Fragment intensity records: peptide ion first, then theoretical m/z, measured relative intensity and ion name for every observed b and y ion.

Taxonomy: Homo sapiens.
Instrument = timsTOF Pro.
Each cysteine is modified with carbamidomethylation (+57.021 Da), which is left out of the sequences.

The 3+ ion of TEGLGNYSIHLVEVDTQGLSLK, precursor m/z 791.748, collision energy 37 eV
288.119; 0.258 b(3)
347.229; 0.221 y(3)
517.334; 0.380 y(5)
572.267; 0.642 b(6)
593.299; 0.432 b(11)++
645.393; 0.273 y(6)
651.369; 0.310 y(12)++
719.899; 0.365 y(13)++
746.441; 0.284 y(7)
814.402; 0.210 b(15)++
819.957; 0.343 y(15)++
861.468; 0.299 y(8)
960.536; 0.081 y(9)
987.021; 0.635 y(18)++
1043.563; 0.439 y(19)++
1072.073; 1.000 y(20)++
1089.579; 0.494 y(10)
1136.595; 0.380 y(21)++
1188.647; 0.207 y(11)
1301.731; 0.406 y(12)
1627.796; 0.181 b(15)

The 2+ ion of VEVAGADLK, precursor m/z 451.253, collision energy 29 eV
260.197; 0.440 y(2)
375.224; 0.565 y(3)
527.282; 0.611 b(6)
673.388; 1.000 y(7)
802.430; 0.347 y(8)

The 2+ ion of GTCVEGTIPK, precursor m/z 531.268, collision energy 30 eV
244.166; 0.840 y(2)
357.250; 1.000 y(3)
515.319; 0.962 y(5)
547.218; 0.717 b(5)
644.361; 0.708 y(6)
705.287; 0.745 b(7)
743.430; 0.519 y(7)
903.460; 0.887 y(8)

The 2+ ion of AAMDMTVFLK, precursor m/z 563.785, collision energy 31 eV
607.381; 0.857 y(5)
738.422; 0.934 y(6)
853.449; 0.714 y(7)
984.489; 1.000 y(8)
1055.526; 0.780 y(9)

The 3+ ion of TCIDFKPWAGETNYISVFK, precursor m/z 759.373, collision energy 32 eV
294.181; 0.307 y(2)
375.170; 0.158 b(3)
480.282; 0.249 y(4)
490.197; 0.154 b(4)
524.750; 0.465 b(8)++
593.366; 0.440 y(5)
614.814; 0.357 y(11)++
637.265; 0.411 b(5)
756.429; 0.270 y(6)
765.360; 0.195 b(6)
862.413; 0.374 b(7)
870.472; 0.357 y(7)
893.962; 0.407 y(15)++
951.475; 0.386 y(16)++
971.520; 0.602 y(8)
1008.017; 1.000 y(17)++
1048.492; 0.046 b(8)
1157.584; 0.199 y(10)
1176.551; 0.270 b(10)
1228.621; 0.357 y(11)
1511.753; 0.183 y(13)

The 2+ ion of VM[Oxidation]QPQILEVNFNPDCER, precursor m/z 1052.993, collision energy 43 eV
375.170; 1.000 b(3)
464.192; 0.758 y(3)
579.219; 0.727 y(4)
676.272; 0.374 y(5)
790.315; 0.636 y(6)
1051.426; 0.626 y(8)
1054.560; 0.919 b(9)
1150.495; 0.616 y(9)
1279.537; 0.444 y(10)
1315.672; 0.596 b(11)

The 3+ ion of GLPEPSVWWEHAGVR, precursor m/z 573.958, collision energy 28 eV
331.209; 0.750 y(3)
539.305; 1.000 y(5)
662.333; 0.631 y(11)++
668.347; 0.322 y(6)
726.855; 0.290 y(12)++
854.427; 0.342 y(7)
1040.506; 0.474 y(8)
1226.607; 0.599 y(10)

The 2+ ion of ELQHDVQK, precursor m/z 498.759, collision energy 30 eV
489.267; 0.791 y(4)
508.251; 0.716 b(4)
623.278; 0.880 b(5)
626.326; 0.761 y(5)
722.347; 0.746 b(6)
754.384; 1.000 y(6)

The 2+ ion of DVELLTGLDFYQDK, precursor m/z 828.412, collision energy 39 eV
344.145; 0.468 b(3)
457.229; 0.717 b(4)
553.262; 0.445 y(4)
570.313; 0.312 b(5)
671.361; 0.988 b(6)
700.330; 0.659 y(5)
815.357; 0.434 y(6)
841.467; 0.254 b(8)
928.441; 0.491 y(7)
956.494; 0.202 b(9)
985.463; 1.000 y(8)
1086.510; 0.306 y(9)
1103.562; 0.451 b(10)
1199.594; 0.890 y(10)
1312.678; 0.191 y(11)
1441.721; 0.445 y(12)

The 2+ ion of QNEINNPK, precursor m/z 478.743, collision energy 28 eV
358.208; 0.681 y(3)
472.251; 1.000 y(4)
585.336; 0.511 y(5)
714.378; 0.351 y(6)
828.421; 0.649 y(7)

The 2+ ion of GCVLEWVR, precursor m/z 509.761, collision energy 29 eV
274.187; 0.623 y(2)
317.128; 0.503 b(3)
430.212; 0.455 b(4)
460.267; 0.575 y(3)
589.309; 0.767 y(4)
702.393; 1.000 y(5)
801.462; 0.443 y(6)